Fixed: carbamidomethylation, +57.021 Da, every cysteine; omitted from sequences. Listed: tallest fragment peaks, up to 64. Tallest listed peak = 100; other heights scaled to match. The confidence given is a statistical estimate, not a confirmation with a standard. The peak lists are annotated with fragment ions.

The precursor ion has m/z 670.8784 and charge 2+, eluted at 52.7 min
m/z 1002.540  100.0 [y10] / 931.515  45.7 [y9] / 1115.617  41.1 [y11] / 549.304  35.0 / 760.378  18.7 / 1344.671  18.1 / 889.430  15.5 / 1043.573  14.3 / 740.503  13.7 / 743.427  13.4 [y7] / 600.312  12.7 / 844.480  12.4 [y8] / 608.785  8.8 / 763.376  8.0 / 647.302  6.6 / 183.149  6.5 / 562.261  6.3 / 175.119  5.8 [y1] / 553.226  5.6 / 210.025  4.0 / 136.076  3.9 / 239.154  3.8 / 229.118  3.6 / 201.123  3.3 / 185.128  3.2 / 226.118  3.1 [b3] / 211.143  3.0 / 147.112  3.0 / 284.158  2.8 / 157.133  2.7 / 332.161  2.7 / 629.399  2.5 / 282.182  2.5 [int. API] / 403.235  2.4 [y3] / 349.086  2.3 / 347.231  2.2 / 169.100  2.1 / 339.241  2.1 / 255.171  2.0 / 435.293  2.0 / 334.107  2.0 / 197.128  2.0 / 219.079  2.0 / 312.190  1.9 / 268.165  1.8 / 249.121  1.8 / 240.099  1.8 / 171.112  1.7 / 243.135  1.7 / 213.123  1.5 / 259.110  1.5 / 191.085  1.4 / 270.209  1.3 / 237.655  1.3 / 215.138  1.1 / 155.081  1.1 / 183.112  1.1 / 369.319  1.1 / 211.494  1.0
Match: GAPIASTGLGLLDR
Assignment confidence: confident
Molecular formula: C58H101N17O19
Calculated monoisotopic mass: 1339.7460 Da
Error: -2.8 ppm
Share of listed intensity explained: 48%
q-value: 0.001
Protein match: Uncharacterized protein (CHLRE_10g443350v5, A0A2K3DAN2)
Position in protein: 795-808
Species: Chlamydomonas reinhardtii

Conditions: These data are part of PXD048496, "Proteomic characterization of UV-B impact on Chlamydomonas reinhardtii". Sample source (organism): Chlamydomonas reinhardtii. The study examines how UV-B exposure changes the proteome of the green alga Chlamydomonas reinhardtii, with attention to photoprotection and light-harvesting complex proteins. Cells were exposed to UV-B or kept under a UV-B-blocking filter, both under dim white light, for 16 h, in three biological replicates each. Conditions of this sample: material: cells, membrane-enriched pellet; treatment: UV-B; time: 16 h; medium: High Salt Medium. The peptides come from proteins digested with trypsin. The mass spectrometer was Q Exactive HF.